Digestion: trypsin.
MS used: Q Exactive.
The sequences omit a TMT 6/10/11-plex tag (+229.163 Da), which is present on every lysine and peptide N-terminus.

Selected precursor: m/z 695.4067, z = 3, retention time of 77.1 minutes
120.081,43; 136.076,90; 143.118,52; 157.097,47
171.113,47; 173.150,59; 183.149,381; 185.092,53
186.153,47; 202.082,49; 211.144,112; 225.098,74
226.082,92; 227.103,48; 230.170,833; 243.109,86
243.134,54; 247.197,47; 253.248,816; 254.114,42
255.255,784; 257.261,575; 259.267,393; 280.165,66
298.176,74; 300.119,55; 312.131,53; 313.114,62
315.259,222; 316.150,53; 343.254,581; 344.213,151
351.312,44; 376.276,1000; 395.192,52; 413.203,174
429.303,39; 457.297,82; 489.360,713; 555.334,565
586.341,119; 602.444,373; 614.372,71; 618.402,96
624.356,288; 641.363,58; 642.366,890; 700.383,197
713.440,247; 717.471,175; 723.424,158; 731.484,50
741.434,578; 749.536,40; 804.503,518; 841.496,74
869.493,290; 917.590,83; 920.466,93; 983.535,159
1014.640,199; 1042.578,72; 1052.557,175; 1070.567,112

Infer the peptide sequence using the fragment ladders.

The precursor ion at m/z 695.4067 carries charge 3+, so its neutral mass is 2083.198 Da.

y ions: C-terminus first, starting mass water plus a proton (19.018):
y1 376.276: +357.258 = K(+229.16)
y2 489.360: +113.084 = L/I
y3 602.444: +113.084 = L/I
y4 717.471: +115.027 = D
y5 804.503: +87.032 = S
y6 917.590: +113.087 = L/I
y7 1014.640: +97.050 = P
The last y ion falls 1069.57 short of MH+, which corresponds to a gap (residues unknown)

b fragments, read from the N-terminus, starting with one proton (1.007):
b1 343.254: +342.247 = L/I with the terminal +229.16
b3 555.334: +212.080 = perhaps D + P (order unknown)
b4 642.366: +87.032 = S
b5 741.434: +99.068 = V
b6 869.493: +128.059 = Q
b7 983.535: +114.042 = N
b8 1070.567: +87.032 = S

Together the steps give L[212.080]SVQNSPLSDLLK, with each open stretch written as its mass. L stands for leucine or isoleucine, which have the same mass.

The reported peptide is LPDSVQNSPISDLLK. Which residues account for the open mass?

212.080 = PD (calculated 212.080)
Its calculated mass is 2083.193 Da, and the precursor gives 2083.198.

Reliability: very strong
Peak annotations:
  376.276 y1
  489.360 y2
  602.444 y3
  717.471 y4
  804.503 y5
  917.590 y6
  1014.640 y7
  343.254 b1
  555.334 b3
  642.366 b4
  741.434 b5
  869.493 b6
  983.535 b7
  1070.567 b8
  624.356 b4-H2O
  723.424 b5-H2O
  1052.557 b8-H2O
  315.259 a1
  614.372 a4
  713.440 a5
  841.496 a6
  1042.578 a8
  157.097 SP-CO internal
  183.149 PI-CO internal
  185.092 SP internal
  202.082 NS internal
  211.144 PI internal
  243.109 QN internal
  280.165 SPI-H2O internal
  298.176 SPI internal
  300.119 PDS internal
  316.150 ISD internal
  413.203 PISD internal
  230.170 intact tag